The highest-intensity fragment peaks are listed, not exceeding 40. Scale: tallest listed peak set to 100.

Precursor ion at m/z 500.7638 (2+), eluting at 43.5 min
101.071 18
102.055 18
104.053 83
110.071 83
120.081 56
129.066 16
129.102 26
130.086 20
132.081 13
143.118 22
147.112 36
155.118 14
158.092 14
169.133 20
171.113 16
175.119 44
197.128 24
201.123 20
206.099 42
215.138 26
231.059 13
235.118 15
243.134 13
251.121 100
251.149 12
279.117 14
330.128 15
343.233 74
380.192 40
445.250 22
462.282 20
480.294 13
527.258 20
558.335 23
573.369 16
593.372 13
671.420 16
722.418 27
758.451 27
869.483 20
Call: MFEIHPVK
Confidence: 0.90
PTMs: none
Formula: C47H73N11O11S
Calculated monoisotopic mass: 999.5212 Da
Precursor mass error: -8.1 ppm
Explained intensity: 69%
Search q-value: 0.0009
Precursor neutral mass: 999.513 Da
Order not shown by the fragments: P6-V7
Ion assignments: imm(E) (102.055); imm(M) (104.053); imm(H) (110.071); imm(F) (120.081); y1-H2O (129.102); y1-NH3 (130.086); y1 (147.112); internal-PV-CO (169.133); internal-PV (197.128); internal-EI-CO (215.138); internal-HP (235.118); internal-EI (243.134); a2 (251.121); internal-IH (251.149); b2 (279.117); y3 (343.233); internal-EIH (380.192); y4-H2O (462.282); y4 (480.294); internal-FEIH (527.258); y5 (593.372); y6 (722.418); y7 (869.483)

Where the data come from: Proteolysis was carried out with trypsin. Mass spectrometer Q Exactive HF, fragmentation HCD.